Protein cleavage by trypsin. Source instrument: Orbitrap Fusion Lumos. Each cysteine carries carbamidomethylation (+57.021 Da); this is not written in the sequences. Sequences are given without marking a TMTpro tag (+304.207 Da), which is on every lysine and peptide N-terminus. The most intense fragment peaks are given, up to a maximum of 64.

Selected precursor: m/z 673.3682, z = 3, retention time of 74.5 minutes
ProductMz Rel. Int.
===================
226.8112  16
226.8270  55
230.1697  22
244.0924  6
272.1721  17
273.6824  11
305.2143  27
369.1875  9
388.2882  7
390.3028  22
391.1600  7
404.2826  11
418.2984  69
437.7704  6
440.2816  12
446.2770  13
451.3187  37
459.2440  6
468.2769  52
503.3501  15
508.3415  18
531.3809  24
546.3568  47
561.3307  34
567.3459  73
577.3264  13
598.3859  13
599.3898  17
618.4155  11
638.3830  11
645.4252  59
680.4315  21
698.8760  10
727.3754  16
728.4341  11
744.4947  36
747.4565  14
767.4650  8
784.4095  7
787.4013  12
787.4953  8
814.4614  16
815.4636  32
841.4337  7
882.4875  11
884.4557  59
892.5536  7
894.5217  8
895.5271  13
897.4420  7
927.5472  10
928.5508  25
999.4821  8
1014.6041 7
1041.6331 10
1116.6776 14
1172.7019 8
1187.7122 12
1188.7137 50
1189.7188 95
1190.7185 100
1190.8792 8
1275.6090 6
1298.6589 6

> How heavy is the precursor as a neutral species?
2017.083 Da, from (m/z − 1.00728) × 3.

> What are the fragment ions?
y2 +PR	272.1721
y7	787.4013
y8 +P	884.4557
y9 +D	999.4821
b1 +I	418.2984
b2 +Q	546.3568
b3 +V	645.4252
b4 +V	744.4947
y3-NH3	369.1875
a1	390.3028
internal FQD	391.1600
tag ion	305.2143

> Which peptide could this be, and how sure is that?
IQVVFQDPNSSLNPR
Chance of being right: 99%
Close rivals: -